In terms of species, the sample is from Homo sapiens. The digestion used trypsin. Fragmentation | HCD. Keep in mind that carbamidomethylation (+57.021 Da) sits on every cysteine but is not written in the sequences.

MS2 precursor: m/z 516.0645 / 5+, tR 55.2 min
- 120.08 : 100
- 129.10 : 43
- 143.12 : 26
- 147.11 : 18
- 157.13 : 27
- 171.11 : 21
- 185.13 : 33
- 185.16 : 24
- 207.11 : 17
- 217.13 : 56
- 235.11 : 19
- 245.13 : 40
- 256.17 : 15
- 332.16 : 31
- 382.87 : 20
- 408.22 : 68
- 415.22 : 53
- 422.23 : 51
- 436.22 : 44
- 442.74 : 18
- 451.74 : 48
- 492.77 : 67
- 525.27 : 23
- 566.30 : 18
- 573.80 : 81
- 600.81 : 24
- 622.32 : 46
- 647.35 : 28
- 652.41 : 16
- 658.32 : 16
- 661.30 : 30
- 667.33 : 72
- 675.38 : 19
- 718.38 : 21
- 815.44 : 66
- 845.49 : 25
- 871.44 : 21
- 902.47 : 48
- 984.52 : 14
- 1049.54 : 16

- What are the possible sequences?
  * VATHDHPLLFSDPPFSPATNREK (very strong)

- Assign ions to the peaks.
  m/z 120.08: imm F
m/z 129.10: y1-H2O
m/z 143.12: a2
m/z 147.11: y1
m/z 171.11: b2
m/z 207.11: int(FS-CO)
m/z 217.13: int(PF-CO)
m/z 235.11: int(FS)
m/z 245.13: int(PF)
m/z 332.16: int(PFS)
m/z 382.87: y10+++
m/z 408.22: y7++
m/z 415.22: y11+++
m/z 436.22: b8++
m/z 442.74: y8-H2O++
m/z 451.74: y8++
m/z 492.77: b9++
m/z 525.27: y9++
m/z 566.30: b10++
m/z 573.80: y10++
m/z 600.81: b11-H2O++
m/z 622.32: y11++
m/z 647.35: y5
m/z 658.32: b12-H2O++
m/z 667.33: b12++
m/z 718.38: y6
m/z 815.44: y7
m/z 871.44: b8
m/z 902.47: y8
m/z 984.52: b9
m/z 1049.54: y9

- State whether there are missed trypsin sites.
  1, located after R21.

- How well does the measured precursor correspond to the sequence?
  The error is +1.6 ppm, given a calculated m/z of 516.0637.

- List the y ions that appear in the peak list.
  y1, y5, y6, y7, y8, y9, y10 and y11.

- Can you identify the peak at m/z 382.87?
  The signal at m/z 382.87 is annotated y10+++: the last 10 residues (PFSPATNREK), charge 3+.